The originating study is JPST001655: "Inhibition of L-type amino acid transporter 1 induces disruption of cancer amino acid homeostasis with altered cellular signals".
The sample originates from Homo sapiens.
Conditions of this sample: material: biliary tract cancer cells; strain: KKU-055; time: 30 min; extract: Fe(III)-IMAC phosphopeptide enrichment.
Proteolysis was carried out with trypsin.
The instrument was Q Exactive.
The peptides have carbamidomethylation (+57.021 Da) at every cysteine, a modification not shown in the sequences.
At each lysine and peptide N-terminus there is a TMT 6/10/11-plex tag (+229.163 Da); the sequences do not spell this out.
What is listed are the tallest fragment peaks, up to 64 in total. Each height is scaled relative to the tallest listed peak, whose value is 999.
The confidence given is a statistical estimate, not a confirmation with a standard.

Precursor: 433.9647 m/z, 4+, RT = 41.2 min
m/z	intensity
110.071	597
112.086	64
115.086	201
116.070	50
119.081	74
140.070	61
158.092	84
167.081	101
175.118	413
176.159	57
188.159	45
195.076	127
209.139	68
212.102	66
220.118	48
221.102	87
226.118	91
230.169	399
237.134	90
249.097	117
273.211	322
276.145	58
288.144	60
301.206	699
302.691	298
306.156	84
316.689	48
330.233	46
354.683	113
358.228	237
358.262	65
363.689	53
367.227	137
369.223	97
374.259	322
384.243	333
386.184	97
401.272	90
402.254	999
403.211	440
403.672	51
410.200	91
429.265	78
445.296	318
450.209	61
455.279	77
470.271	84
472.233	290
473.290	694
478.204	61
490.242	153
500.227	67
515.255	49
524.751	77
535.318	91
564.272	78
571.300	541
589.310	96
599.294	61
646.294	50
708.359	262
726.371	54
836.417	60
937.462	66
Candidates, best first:
  ATAPQTQHVS(ph)PMR, probability 0.95
Theoretical neutral mass: 1731.8330 Da
Error: -1.9 ppm
Share of listed intensity explained: 69%
Protein match: Elongation factor 1-delta (EEF1D, P29692)
Taxon: Homo sapiens
Observed mass: 1731.830 Da
Residues whose order the peaks leave open: P4-Q7, H8-S10
Matched peaks: 110.071 H immonium; 112.086 R-NH3 immonium; 158.092 y1-NH3; 175.118 y1; 209.139 int HV-CO; 226.118 int PQ; 230.169 intact tag; 237.134 int HV; 273.211 a1; 301.206 b1; 306.156 y2; 354.683 y6-H3PO4++; 374.259 a2; 384.243 b2-H2O; 386.184 y3-NH3; 402.254 b2; 403.211 y3; 403.672 y6++; 445.296 a3; 455.279 b3-H2O; 472.233 y4-H3PO4; 473.290 b3; 571.300 y5-H3PO4; 708.359 y6-H3PO4; 836.417 y7-H3PO4; 937.462 y8-H3PO4